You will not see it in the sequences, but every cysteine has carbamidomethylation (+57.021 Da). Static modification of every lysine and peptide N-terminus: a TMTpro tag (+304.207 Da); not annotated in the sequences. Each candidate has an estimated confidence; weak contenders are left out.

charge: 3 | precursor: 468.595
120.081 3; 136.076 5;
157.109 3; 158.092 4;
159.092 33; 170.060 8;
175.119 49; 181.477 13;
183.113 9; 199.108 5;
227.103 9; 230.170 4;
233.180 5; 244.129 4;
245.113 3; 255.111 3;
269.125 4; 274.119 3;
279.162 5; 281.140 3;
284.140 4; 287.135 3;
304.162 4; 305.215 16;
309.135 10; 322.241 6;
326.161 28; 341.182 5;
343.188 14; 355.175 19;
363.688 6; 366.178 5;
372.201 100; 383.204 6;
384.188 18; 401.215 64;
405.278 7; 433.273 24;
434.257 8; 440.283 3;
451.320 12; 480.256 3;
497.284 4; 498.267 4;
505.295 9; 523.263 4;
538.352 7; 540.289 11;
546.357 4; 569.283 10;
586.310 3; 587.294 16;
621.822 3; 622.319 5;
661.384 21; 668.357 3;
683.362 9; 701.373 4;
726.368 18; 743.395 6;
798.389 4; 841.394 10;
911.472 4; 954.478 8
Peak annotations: 175.119 = y1, 304.162 = y2, 401.215 = y3, 279.162 = y4^2, 743.395 = y5, 372.201 = y5^2, 433.273 = b1, 546.357 = b2, 661.384 = b3, 157.109 = y1-H2O, 158.092 = y1-NH3, 287.135 = y2-NH3, 383.204 = y3-H2O, 384.188 = y3-NH3, 540.289 = y4-NH3, 726.368 = y5-NH3, 363.688 = y5-NH3^2, 841.394 = y6-NH3, 954.478 = y7-NH3, 405.278 = a1, 199.108 = internal-PE-CO, 227.103 = internal-PE, 343.188 = internal-WR, 569.283 = internal-WRPE, 159.092 = imm. W, 305.215 = tag ion
ID: QLDWRPER, confident
Calculated monoisotopic mass: 1402.7642 Da
Bonds covered: 7 of 7
Order not fixed by the main ion series: none

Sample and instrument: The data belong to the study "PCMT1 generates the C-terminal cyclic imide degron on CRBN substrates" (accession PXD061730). The study's record names Homo sapiens and Mus musculus. Sample conditions: run type: fraction series; material: hippocampus; tmt channels: wild type and Crbn knockout mice (4 each); fraction: 7. Cleavage enzyme: trypsin. The mass spectrometer used was Orbitrap Eclipse, with HCD as the fragmentation method.